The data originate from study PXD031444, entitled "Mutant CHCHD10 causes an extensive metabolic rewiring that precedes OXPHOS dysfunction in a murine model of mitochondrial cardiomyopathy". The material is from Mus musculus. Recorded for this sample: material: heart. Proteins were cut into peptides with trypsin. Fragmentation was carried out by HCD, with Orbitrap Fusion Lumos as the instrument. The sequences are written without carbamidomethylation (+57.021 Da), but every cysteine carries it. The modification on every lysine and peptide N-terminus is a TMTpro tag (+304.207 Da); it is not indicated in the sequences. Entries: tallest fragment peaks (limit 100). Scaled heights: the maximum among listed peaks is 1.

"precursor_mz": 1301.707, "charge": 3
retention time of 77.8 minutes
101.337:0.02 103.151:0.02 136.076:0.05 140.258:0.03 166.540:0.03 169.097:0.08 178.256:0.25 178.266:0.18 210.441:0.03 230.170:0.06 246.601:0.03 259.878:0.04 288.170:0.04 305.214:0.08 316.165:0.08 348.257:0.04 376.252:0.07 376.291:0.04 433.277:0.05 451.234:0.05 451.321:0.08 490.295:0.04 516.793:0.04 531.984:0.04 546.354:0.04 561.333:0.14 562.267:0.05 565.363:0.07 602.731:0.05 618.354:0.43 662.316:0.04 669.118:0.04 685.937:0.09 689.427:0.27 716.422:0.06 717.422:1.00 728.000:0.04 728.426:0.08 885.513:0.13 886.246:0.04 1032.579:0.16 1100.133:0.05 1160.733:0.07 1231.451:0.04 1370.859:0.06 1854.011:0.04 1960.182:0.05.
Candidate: AGGAGVPAFYTSTGYGTLVQEGGSPIKYNK
Match probability: 90%
Formula: C159[13C]21H279N37[15N]6O52 | Calculated monoisotopic mass: 3902.1036 Da | Bond coverage: 14 of 29 | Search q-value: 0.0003 | Precursor neutral mass: 3902.099 Da | Stretches of unproven order: P7-A8, Y10-Y15, G16-S24, P25-I26
Assignments: [(451.321, "y1+"), (565.363, "y2+"), (728.426, "y3+"), (1160.733, "y4+"), (1370.859, "y6+"), (685.937, "y6++"), (1100.133, "y15++"), (376.252, "b1+"), (433.277, "b2+"), (490.295, "b3+"), (561.333, "b4+"), (618.354, "b5+"), (717.422, "b6+"), (885.513, "b8+"), (1032.579, "b9+"), (348.257, "a1+"), (689.427, "a6+"), (169.097, "int PA"), (316.165, "int PAF"), (136.076, "Y immonium"), (305.214, "whole tag")]